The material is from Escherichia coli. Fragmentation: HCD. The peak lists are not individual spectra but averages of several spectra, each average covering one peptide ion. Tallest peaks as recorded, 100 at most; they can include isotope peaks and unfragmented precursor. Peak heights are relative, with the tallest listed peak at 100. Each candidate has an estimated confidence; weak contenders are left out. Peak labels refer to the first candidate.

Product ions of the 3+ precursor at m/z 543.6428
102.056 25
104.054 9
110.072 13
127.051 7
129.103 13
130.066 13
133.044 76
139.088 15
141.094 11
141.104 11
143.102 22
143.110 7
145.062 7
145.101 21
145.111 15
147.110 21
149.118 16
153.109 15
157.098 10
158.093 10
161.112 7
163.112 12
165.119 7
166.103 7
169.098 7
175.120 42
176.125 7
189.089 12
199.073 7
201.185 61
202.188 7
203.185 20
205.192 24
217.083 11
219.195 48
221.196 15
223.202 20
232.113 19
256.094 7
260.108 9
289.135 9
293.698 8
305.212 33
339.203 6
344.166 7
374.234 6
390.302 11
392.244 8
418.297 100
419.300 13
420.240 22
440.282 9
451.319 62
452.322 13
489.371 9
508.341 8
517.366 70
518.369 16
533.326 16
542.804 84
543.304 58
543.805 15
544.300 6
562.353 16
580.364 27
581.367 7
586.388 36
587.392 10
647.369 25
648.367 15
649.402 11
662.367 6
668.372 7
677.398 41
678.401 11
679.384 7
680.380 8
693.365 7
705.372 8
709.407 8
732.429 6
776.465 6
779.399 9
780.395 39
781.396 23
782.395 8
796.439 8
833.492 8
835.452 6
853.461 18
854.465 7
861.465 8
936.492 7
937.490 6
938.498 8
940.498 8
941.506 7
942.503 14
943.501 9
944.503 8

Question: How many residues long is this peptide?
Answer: Peptide length = 9 residues.

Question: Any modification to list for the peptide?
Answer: Yes (an iTRAQ 8-plex tag on the N-terminus, carbamidomethylation on C3 and an iTRAQ 8-plex tag on K9).

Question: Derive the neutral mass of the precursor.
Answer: 1627.907 Da, found by subtracting 1.00728 from the m/z and multiplying the difference by 3.

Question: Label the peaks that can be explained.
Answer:
mz,ion
451.32,y1+ +K[iTRAQ8plex]
580.36,y2+ +E
709.41,y3+ +E
796.44,y4+ +S
853.46,y5+ +G
418.30,b1+ +[iTRAQ8plex]-L
517.37,b2+ +V
677.40,b3+ +C[Carbamidomethyl]
776.47,b4+ +V
833.49,b5+ +G
562.35,y2-H2O+
835.45,y5-H2O+
390.30,a1+
489.37,a2+
649.40,a3+
102.06,imm(E)
133.04,imm(C(cam))
305.21,intact tag
419.30,b1+ iso1
452.32,y1+ iso1
518.37,b2+ iso1
581.37,y2+ iso1
678.40,b3+ iso1
854.47,y5+ iso1

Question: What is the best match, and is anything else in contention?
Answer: [iTRAQ8plex]-LVC[Carbamidomethyl]VGSEEK[iTRAQ8plex] (prob. 99%)

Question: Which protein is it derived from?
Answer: Glutathione reductase (gor, P06715), residues 393 to 401.

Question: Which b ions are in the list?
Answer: b1, b2, b3, b4 and b5.

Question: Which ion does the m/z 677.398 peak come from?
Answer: The ion b3+ gives the peak at m/z 677.398; it corresponds to the first 3 residues (LVC), charge 1+.